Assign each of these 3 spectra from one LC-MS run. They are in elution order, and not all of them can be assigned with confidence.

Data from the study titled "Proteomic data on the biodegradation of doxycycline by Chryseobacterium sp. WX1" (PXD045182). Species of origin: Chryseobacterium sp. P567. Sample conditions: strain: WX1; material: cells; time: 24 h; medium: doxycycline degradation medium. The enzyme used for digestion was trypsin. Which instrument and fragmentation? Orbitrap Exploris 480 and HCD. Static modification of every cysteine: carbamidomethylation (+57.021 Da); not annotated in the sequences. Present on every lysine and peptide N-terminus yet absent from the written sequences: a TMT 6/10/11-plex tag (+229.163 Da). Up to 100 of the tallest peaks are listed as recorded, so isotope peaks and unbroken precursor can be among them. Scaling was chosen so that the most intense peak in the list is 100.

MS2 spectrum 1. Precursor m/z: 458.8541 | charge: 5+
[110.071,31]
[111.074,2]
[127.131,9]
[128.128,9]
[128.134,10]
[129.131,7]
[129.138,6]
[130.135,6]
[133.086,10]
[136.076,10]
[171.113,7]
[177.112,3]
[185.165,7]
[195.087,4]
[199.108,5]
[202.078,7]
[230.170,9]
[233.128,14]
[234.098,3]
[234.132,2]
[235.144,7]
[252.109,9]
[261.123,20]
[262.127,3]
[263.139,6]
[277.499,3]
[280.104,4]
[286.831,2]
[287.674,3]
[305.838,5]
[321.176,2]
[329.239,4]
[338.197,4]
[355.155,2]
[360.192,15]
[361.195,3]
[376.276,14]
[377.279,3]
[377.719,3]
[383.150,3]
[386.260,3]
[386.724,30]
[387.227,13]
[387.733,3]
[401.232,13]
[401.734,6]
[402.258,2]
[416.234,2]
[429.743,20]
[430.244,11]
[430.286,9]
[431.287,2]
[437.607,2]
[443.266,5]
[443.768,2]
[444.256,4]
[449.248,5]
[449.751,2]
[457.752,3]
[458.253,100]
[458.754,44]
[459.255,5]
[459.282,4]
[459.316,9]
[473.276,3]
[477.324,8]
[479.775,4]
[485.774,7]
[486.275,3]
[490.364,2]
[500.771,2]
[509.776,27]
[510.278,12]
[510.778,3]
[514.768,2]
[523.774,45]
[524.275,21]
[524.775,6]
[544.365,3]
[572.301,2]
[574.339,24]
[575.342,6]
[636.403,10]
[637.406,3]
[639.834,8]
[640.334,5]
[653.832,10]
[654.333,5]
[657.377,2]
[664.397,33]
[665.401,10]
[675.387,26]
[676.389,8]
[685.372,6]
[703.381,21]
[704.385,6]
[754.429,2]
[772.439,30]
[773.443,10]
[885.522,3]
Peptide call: VTPHHGGMPYVLPTD(-18.01)TK (confidence 80%); else VTPHHGGMPYVLPT(-18.01)DTK (confidence 10%)
Marked peaks (top candidate): imm. H 110.07, imm. H M+1 111.07, reporter ion 127.13, reporter ion 128.13, reporter ion 128.13, reporter ion 129.13, reporter ion 129.14, reporter ion 130.14, imm. Y 136.08, int. TP-CO 171.11, int. HG 195.09, int. TP 199.11, cleaved tag 230.17, int. PY-CO 233.13, int. PY-CO M+1 234.13, int. YV-CO 235.14, int. HGG 252.11, int. PY 261.12, int. PY M+1 262.13, int. YV 263.14, b_6+++ 286.83, y_3++ 287.67, b_7+++ 305.84, b_1+ 329.24, y_4++ 338.20, int. PYV 360.19, int. PYV M+1 361.20, y_1+ 376.28, y_1+ M+1 377.28, y_5-H2O++ 377.72, int. HGGM 383.15, y_5++ 386.72, y_5++ M+1 387.23, b_5++ 401.23, b_5++ M+1 401.73, b_6++ 429.74, b_6++ M+1 430.24, b_2+ 430.29, b_2+ M+1 431.29, y_6++ 443.27, y_6++ M+1 443.77, b_7-H2O++ 449.25, b_7-H2O++ M+1 449.75, y_2-H2O+ 459.32, int. PYVL 473.28, y_2+ 477.32, b_8-H2O++ 514.77, b_8++ 523.77, b_8++ M+1 524.28, b_8++ M+2 524.78, b_9++ 572.30, y_3+ 574.34, y_3+ M+1 575.34, a_4+ 636.40, a_4+ M+1 637.41, b_10++ 653.83, b_10++ M+1 654.33, y_4-H2O+ 657.38, b_4+ 664.40, b_4+ M+1 665.40, y_4+ 675.39, y_4+ M+1 676.39, y_5-H2O+ 754.43, y_5+ 772.44, y_5+ M+1 773.44, y_6+ 885.52

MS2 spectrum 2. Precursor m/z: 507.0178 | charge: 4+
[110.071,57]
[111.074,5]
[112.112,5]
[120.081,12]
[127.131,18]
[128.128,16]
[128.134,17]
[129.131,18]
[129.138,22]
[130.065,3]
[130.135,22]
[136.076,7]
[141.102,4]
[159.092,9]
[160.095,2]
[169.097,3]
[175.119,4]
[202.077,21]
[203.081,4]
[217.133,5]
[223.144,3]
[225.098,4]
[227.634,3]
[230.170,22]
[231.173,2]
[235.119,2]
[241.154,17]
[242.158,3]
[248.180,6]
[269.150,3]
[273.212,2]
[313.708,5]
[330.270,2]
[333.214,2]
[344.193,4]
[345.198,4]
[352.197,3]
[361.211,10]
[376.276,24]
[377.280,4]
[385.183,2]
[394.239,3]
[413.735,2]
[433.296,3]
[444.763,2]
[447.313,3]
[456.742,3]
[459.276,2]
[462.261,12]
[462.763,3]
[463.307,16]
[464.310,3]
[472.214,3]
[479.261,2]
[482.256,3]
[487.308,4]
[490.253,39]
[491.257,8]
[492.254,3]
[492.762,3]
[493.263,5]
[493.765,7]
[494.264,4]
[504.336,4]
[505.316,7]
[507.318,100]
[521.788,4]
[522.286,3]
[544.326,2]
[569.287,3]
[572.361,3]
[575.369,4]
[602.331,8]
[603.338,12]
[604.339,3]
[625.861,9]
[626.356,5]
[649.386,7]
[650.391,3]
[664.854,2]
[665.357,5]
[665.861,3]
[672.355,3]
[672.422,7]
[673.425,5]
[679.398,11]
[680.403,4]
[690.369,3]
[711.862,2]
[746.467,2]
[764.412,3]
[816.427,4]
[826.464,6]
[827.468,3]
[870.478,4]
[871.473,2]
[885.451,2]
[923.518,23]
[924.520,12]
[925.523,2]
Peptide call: MEISSTSHPFYT(-18.01)GK (confidence 90%)
Marked peaks: imm. H 110.07, imm. H M+1 111.07, imm. F 120.08, reporter ion 127.13, reporter ion 128.13, reporter ion 128.13, reporter ion 129.13, reporter ion 129.14, reporter ion 130.14, imm. Y 136.08, int. SH 225.10, cleaved tag 230.17, cleaved tag M+1 231.17, int. HP 235.12, a_1+ 333.21, b_1+ 361.21, y_1+ 376.28, y_1+ M+1 377.28, y_5++ 413.74, y_2+ 433.30, y_6++ 462.26, y_6++ M+1 462.76, b_2+ 490.25, b_2+ M+1 491.26, y_7-H2O++ 521.79, y_7-H2O++ M+1 522.29, b_3+ 603.34, b_3+ M+1 604.34, b_4-H2O+ 672.36, y_4+ 679.40, y_4+ M+1 680.40, b_4+ 690.37, y_11++ 711.86, y_5+ 826.46, y_5+ M+1 827.47, y_6+ 923.52, y_6+ M+1 924.52, y_6+ M+2 925.52

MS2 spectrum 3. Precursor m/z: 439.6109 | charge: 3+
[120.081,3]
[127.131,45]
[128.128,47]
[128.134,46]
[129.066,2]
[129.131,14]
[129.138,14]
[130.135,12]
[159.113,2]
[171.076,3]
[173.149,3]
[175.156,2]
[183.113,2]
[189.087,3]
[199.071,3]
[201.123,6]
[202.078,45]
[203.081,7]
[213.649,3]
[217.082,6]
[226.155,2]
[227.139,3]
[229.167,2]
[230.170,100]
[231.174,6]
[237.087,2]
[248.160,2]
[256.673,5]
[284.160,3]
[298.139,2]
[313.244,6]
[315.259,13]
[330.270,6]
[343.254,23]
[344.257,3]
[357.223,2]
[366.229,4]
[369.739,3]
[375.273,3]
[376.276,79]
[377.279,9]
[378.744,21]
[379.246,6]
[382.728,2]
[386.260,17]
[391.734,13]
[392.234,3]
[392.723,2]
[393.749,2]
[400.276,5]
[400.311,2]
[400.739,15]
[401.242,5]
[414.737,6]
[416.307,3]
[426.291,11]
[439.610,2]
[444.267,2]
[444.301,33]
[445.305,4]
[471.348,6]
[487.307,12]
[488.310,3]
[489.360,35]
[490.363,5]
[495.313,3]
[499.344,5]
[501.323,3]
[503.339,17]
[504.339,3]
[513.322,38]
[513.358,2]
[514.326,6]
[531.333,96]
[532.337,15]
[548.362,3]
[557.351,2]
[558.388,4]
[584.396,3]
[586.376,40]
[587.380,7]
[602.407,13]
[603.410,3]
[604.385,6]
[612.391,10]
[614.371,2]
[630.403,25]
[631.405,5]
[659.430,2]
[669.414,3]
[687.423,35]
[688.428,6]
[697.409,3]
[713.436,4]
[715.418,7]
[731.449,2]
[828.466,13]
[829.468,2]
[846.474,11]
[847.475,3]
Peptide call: ITSVTD(-18.01)LK (confidence 85%); else ITSVT(-18.01)DLK (confidence 5%)
Marked peaks (top candidate): reporter ion 127.13, reporter ion 128.13, reporter ion 128.13, reporter ion 129.13, reporter ion 129.14, reporter ion 130.14, int. TD(-18.01)-CO 171.08, int. VT-H2O 183.11, int. TS 189.09, int. TD(-18.01) 199.07, int. VT 201.12, cleaved tag 230.17, cleaved tag M+1 231.17, int. VTD(-18.01) 298.14, a_1+ 315.26, b_1+ 343.25, b_1+ M+1 344.26, y_1+ 376.28, y_1+ M+1 377.28, y_5++ 393.75, a_2+ 416.31, b_2-H2O+ 426.29, parent+++ 439.61, b_2+ 444.30, b_2+ M+1 445.31, y_2-H2O+ 471.35, y_2+ 489.36, y_2+ M+1 490.36, a_3+ 503.34, a_3+ M+1 504.34, b_3-H2O+ 513.32, b_3-H2O+ M+1 514.33, b_3+ 531.33, b_3+ M+1 532.34, y_3+ 586.38, y_3+ M+1 587.38, a_4+ 602.41, a_4+ M+1 603.41, b_4-H2O+ 612.39, b_4+ 630.40, b_4+ M+1 631.41, y_4-H2O+ 669.41, y_4+ 687.42, y_4+ M+1 688.43, b_5-H2O+ 713.44, b_5+ 731.45, b_6+ 828.47, b_6+ M+1 829.47